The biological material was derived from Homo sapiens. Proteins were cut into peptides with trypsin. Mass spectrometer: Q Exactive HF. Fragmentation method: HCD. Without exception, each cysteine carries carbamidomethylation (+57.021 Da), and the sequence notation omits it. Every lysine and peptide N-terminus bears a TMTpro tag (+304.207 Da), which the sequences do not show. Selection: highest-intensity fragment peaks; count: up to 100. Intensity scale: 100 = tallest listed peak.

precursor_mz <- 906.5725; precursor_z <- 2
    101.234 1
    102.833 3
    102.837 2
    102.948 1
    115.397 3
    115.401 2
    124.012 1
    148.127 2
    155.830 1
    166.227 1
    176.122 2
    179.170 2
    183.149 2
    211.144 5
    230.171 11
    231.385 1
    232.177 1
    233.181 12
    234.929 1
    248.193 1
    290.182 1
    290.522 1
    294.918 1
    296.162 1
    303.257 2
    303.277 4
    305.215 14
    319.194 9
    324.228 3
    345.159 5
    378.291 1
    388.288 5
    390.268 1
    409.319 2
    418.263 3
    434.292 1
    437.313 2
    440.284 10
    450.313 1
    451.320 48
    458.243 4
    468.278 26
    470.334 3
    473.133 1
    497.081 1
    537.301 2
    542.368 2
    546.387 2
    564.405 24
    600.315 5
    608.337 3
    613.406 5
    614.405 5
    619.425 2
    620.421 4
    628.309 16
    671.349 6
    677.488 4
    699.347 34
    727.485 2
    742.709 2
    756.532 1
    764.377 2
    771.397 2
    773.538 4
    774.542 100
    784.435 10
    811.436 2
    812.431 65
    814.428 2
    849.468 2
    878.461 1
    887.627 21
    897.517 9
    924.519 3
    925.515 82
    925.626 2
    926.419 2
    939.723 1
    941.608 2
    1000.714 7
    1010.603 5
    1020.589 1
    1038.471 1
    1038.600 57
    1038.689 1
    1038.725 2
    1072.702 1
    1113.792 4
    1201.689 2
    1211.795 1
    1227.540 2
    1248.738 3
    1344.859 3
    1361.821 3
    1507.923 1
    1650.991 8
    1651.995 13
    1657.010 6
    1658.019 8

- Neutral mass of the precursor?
  A neutral mass of 1811.130 Da follows from (m/z − 1.00728) × 2.

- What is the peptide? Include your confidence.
  1. YCALLLPLLK: very strong

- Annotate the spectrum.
  183.149 = internal LP-CO, 211.144 = internal LP, 305.215 = tag ion, 324.228 = internal LLP, 345.159 = internal CAL, 434.292 = y1-NH3, 437.313 = internal LLLP, 440.284 = a1, 451.320 = y1, 458.243 = internal CALL, 468.278 = b1, 564.405 = y2, 600.315 = a2, 628.309 = b2, 671.349 = a3, 677.488 = y3, 699.347 = b3, 756.532 = y4-H2O, 774.542 = y4, 784.435 = a4, 812.431 = b4, 887.627 = y5, 897.517 = a5, 925.515 = b5, 1000.714 = y6, 1010.603 = a6, 1020.589 = b6-H2O, 1038.600 = b6, 1113.792 = y7, 1248.738 = b8, 1344.859 = y9, 1361.821 = b9

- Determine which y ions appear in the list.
  y1, y2, y3, y4, y5, y6, y7 and y9.